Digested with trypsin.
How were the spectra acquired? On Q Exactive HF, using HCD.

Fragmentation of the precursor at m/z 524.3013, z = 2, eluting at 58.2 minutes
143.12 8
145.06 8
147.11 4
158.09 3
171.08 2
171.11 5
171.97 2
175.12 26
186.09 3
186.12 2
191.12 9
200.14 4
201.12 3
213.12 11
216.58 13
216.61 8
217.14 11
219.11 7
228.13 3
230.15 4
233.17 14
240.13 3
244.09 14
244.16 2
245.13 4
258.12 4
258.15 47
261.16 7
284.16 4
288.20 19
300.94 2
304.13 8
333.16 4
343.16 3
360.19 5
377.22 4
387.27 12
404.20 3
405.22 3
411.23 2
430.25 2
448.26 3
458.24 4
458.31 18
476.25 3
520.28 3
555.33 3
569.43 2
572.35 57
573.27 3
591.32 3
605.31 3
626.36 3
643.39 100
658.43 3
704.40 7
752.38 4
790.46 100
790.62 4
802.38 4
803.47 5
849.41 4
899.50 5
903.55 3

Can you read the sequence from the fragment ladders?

Precursor m/z 524.3013, charge 2+, neutral mass 1046.588 Da.

The y series is read from the C-terminus and starts from water plus a proton (19.018):
y1 175.12: +156.10 = R
y2 288.20: +113.08 = L/I
y3 387.27: +99.07 = V
y4 458.31: +71.04 = A
y5 572.35: +114.04 = N
y6 643.39: +71.04 = A
y7 790.46: +147.07 = F
y8 903.55: +113.09 = L/I
Delta mass, final y ion to intact peptide (MH+): 144.05 = perhaps G + S (order unknown)

Series: b; read from: N-terminus; start: a proton (1.007):
b2 145.06: +144.05 = perhaps G + S (order unknown)
b3 258.15: +113.09 = L/I
b4 405.22: +147.07 = F
b5 476.25: +71.03 = A

Together the steps give [gap 144.05]LFANAVLR, with each open stretch written as its mass. Read L as L or I.

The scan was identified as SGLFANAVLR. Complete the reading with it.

144.05 Da is SG, whose residues add up to 144.053.
Total: 1046.587 Da calculated, 1046.588 Da from the precursor.

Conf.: very high
Peak identities: 790.46 is y7; 643.39 is y6; 572.35 is y5; 258.15 is b3; 175.12 is y1; 288.20 is y2; 458.31 is y4; 233.17 is LF-CO internal; 387.27 is y3; 191.12 is FA-CO internal; 143.12 is GL-CO internal; 145.06 is b2; 219.11 is FA internal; 261.16 is LF internal; 171.11 is GL internal; 458.24 is b5-H2O; 377.22 is a4; 230.15 is a3; 333.16 is FAN internal; 404.20 is FANA internal; 555.33 is y5-NH3; 903.55 is y8; 240.13 is b3-H2O; 476.25 is b5; 158.09 is y1-NH3; 626.36 is y6-NH3; 448.26 is a5; 405.22 is b4; 573.27 is b6-NH3; 186.09 is AN internal